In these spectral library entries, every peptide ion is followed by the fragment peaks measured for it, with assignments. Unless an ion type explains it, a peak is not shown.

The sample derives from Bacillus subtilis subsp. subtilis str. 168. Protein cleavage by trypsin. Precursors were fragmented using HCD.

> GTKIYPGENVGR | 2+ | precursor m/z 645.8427
131.0811 19 a2
136.0752 5 imm. Y
141.0656 10 b2-H2O
155.0806 4 int. PG
175.1187 9 y1
269.1603 11 b3-H2O
270.1443 4 b3-NH3
284.1233 5 int. PGE
287.1705 50 b3
382.2428 10 b4-H2O
400.2548 25 b4
405.2508 6 int. KIY
445.2511 10 y4
497.2331 4 int. PGENV
631.3187 9 y6
711.3345 10 y7-NH3
728.3660 100 y7
873.4163 6 y8-H2O
874.4080 6 y8-NH3
891.4294 85 y8
1004.5126 88 y9
Certainty: very strong

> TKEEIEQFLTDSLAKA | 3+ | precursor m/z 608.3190
101.0707 15 imm. Q
102.0546 24 imm. E
120.0802 100 imm. F
200.1384 31 y2-H2O
201.1223 30 y2-NH3
218.1485 28 y2
230.1485 14 b2
286.1016 10 int. TDS-H2O
289.1849 20 y3
304.1122 15 int. TDS
371.1900 9 int. IEQ
470.2201 17 b4-H2O
488.2312 20 b4
489.3010 19 y5
601.3150 17 b5
604.3251 17 y6
705.3741 44 y7
730.3633 15 b6
818.4557 23 y8
858.4155 23 b7
965.5195 10 y9
1005.4846 12 b8
Certainty: very strong